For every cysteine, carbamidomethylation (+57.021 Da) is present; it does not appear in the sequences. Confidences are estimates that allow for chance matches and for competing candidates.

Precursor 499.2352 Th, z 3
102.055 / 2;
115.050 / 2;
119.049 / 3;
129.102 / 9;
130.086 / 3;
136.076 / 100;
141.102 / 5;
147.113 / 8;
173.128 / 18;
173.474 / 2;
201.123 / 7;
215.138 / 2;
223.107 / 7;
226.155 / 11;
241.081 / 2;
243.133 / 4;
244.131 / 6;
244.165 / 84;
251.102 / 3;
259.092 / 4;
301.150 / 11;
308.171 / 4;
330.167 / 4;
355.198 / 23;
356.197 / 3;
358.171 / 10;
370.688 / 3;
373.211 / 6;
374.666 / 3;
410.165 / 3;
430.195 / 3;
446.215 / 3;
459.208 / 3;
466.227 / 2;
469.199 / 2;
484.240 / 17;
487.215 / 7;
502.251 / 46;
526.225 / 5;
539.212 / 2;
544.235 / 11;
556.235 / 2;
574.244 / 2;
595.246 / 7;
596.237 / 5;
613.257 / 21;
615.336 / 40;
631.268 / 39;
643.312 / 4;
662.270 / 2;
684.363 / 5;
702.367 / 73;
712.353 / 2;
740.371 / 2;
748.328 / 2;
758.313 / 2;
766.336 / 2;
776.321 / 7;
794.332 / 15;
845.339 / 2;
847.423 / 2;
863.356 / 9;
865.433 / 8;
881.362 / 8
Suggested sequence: K[GG]DEGSYSLEEPK (0.99)
PTMs: a diglycine remnant of ubiquitin on K1; Elemental formula: C63H98N16O26; Monoisotopic mass: 1494.6838 Da; Precursor error: -0.0 ppm; Backbone bonds with an ion: 10 of 11; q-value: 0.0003; Organism: Mus musculus; Neutral mass: 1494.684 Da; Order not fixed by the main ion series: K1-D2
Assignments: 102.06 E immonium, 129.10 y(1)-18, 130.09 y(1)-17, 136.08 Y immonium, 147.11 y(1), 173.13 int(SL-28), 201.12 int(SL), 215.14 int(LE-28), 223.11 int(SY-28), 226.16 y(2)-18, 241.08 int(EE-18), 243.13 int(LE), 244.17 y(2), 251.10 int(SY), 259.09 int(EE), 308.17 y(5)^2, 330.17 int(SLE), 355.20 y(3)-18, 358.17 b(2), 373.21 y(3), 459.21 int(SLEE), 469.20 b(3)-18, 484.24 y(4)-18, 487.22 b(3), 502.25 y(4), 526.23 b(4)-18, 544.24 b(4), 613.26 b(5)-18, 615.34 y(5), 631.27 b(5), 702.37 y(6), 766.34 a(6), 776.32 b(6)-18, 794.33 b(6), 847.42 y(7)-18, 863.36 b(7)-18, 865.43 y(7), 881.36 b(7)

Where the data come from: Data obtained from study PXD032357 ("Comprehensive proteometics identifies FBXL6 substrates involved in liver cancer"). Source organism: Mus musculus. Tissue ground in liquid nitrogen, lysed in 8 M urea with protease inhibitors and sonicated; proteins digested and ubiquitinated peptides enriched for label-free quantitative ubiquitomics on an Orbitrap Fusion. Peptides were generated by digestion with trypsin. How were the spectra acquired? On Orbitrap Fusion, using HCD.